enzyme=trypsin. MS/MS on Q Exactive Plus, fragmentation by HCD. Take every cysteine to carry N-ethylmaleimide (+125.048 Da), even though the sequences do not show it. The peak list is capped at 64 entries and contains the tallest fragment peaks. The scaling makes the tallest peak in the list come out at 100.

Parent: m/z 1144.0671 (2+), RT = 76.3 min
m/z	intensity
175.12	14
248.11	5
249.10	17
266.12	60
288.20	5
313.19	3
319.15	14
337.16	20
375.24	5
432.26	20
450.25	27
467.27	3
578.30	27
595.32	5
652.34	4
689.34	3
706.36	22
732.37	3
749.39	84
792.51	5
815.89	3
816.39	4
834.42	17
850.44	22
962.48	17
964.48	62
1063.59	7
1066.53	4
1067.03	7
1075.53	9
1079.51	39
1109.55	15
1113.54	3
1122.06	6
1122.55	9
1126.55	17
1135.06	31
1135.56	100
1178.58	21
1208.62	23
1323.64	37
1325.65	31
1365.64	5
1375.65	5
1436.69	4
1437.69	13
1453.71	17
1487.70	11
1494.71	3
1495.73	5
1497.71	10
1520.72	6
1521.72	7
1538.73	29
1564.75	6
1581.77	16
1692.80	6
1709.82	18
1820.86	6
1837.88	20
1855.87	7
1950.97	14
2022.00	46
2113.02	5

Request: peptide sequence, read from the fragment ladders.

The precursor's neutral mass is 2286.120 Da, given m/z 1144.0671 and charge 2+.

Take water plus a proton (19.018) as the start and read the y series from the C-terminus:
y1 175.12: +156.10 = R
y2 288.20: +113.08 = L/I
y3 375.24: +87.04 = S
y4 432.26: +57.02 = G
y5 595.32: +163.06 = Y
y6 652.34: +57.02 = G
y7 749.39: +97.05 = P
y8 850.44: +101.05 = T
y9 964.48: +114.04 = N
y10 1079.51: +115.03 = D
y11 1178.58: +99.07 = V
y12 1325.65: +147.07 = F
y13 1453.71: +128.06 = Q
y14 1581.77: +128.06 = Q
y15 1709.82: +128.05 = Q
y16 1837.88: +128.06 = Q
y17 1950.97: +113.09 = L/I
y18 2022.00: +71.03 = A
From the last y ion to the intact peptide (MH+): 265.13 = a gap consistent with H + Q

b series from the N-terminal end, starting value H+ (1.007):
b2 266.12: +265.11 = a gap consistent with H + Q
b3 337.16: +71.04 = A
b4 450.25: +113.09 = L/I
b5 578.30: +128.05 = Q
b6 706.36: +128.06 = Q
b7 834.42: +128.06 = Q
b8 962.48: +128.06 = Q
b9 1109.55: +147.07 = F
b10 1208.62: +99.07 = V
b11 1323.64: +115.02 = D
b12 1437.69: +114.05 = N
b13 1538.73: +101.04 = T
b15 1692.80: +154.07 = a gap consistent with G + P
b16 1855.87: +163.07 = Y
b? 2113.02: +257.15 = a gap consistent with E + K, or R + T
MH+ - H2O - last b ion: 156.10 = R

These singly charged ions give only part of the sequence: [265.11 Da]ALQQQQFVDNTPGYGSLR. Leu and Ile weigh the same, so both are written L.

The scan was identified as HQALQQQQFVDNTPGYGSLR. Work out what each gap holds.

The gap of 265.11 is HQ, calculated 265.117.
Its calculated mass is 2286.114 Da, and the precursor gives 2286.120.

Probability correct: 99%
Peaks accounted for: 175.12 [y1], 288.20 [y2], 375.24 [y3], 432.26 [y4], 595.32 [y5], 652.34 [y6], 749.39 [y7], 850.44 [y8], 964.48 [y9], 1079.51 [y10], 1178.58 [y11], 1325.65 [y12], 1453.71 [y13], 1581.77 [y14], 1709.82 [y15], 1837.88 [y16], 1950.97 [y17], 2022.00 [y18], 1075.53 [y19 2+], 266.12 [b2], 337.16 [b3], 450.25 [b4], 578.30 [b5], 706.36 [b6], 834.42 [b7], 962.48 [b8], 1109.55 [b9], 1208.62 [b10], 1323.64 [b11], 1437.69 [b12], 1538.73 [b13], 1692.80 [b15], 1855.87 [b16], 2113.02 [b19], 732.37 [y7-NH3], 1436.69 [y13-NH3], 1564.75 [y14-NH3], 1820.86 [y16-NH3], 1066.53 [y19-H2O 2+], 1067.03 [y19-NH3 2+], 248.11 [b2-H2O], 249.10 [b2-NH3], 319.15 [b3-H2O], 689.34 [b6-NH3], 1520.72 [b13-H2O], 1135.06 [p-H2O 2+], 1135.56 [p-NH3 2+], 313.19 [internal QAL], 1521.72 [b13-H2O isotope]